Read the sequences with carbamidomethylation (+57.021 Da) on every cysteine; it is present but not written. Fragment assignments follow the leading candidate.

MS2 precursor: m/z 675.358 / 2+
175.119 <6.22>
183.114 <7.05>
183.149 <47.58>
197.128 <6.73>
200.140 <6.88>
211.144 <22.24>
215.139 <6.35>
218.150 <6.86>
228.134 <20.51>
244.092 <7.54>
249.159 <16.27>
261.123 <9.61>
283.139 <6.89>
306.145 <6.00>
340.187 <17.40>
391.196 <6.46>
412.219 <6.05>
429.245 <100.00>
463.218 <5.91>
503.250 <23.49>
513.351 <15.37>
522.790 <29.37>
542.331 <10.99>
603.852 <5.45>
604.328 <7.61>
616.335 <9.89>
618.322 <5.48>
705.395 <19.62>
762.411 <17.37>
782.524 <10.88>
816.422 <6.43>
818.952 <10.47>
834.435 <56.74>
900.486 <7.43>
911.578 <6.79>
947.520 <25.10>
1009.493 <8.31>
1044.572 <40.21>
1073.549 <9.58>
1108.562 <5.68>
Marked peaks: y4 (429.245), y7 (834.435), internal-PI-CO (183.149), y9 (1044.572), y9(2+) (522.790), y8 (947.520), internal-YPIE (503.250), internal-PI (211.144), y6 (705.395), internal-PIE (340.187), y5 (542.331), internal-PIEYI (616.335), internal-YP (261.123), y10(2+) (604.328), internal-PNA (283.139), y2-H2O (200.140), y2 (218.150), y7-H2O (816.422), y4-NH3 (412.219), b3 (306.145)
Call: AAYPIEYIPNAK
Estimated confidence: very strong, 99%
Modifications: none
Formula: C64H96N14O18
Monoisotopic mass: 1348.7027 Da
Backbone bonds with an ion: 8 of 11
Neutral mass: 1348.701 Da
Stretches of unproven order: P9-N10, A11-K12

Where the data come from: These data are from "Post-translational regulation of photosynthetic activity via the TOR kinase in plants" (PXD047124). Taxon: Nicotiana benthamiana. Conditions of this sample: material: leaf; treatment: biotin labelling; extract: streptavidin enrichment of biotinylated proteins. The proteins were cleaved with trypsin. Setup: Q Exactive, HCD.